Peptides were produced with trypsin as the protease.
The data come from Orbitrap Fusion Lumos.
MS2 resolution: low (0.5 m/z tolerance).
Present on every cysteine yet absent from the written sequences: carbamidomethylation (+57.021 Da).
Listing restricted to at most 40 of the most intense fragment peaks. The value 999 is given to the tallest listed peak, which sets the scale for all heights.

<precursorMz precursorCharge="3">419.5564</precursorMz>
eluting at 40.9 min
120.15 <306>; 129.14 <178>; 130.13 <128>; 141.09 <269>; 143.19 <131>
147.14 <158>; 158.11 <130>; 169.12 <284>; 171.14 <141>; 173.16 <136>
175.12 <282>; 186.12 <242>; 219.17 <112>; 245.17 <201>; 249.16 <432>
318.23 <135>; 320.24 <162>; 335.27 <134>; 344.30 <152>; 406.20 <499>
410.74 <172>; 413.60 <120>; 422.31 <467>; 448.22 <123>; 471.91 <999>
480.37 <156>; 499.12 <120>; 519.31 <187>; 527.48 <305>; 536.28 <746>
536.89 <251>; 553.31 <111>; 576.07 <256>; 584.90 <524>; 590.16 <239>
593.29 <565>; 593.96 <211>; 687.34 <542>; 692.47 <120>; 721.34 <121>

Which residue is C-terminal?
Arginine, written R.

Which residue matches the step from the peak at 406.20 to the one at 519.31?
Gap 113.11: leucine or isoleucine (L/I), residue mass 113.08.

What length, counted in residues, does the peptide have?
11 residues in total.

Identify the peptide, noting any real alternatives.
1) ANEVRPALACR (99%)

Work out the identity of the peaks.
y8^2+ (471.91); y9^2+ (536.28); y10^2+ (593.29); y6 (687.34); y3 (406.20); y7^2+ (422.31); y1 (175.12); b2 (186.12); y4 (519.31); y6^2+ (344.30); a2 or y1-NH3 (158.11)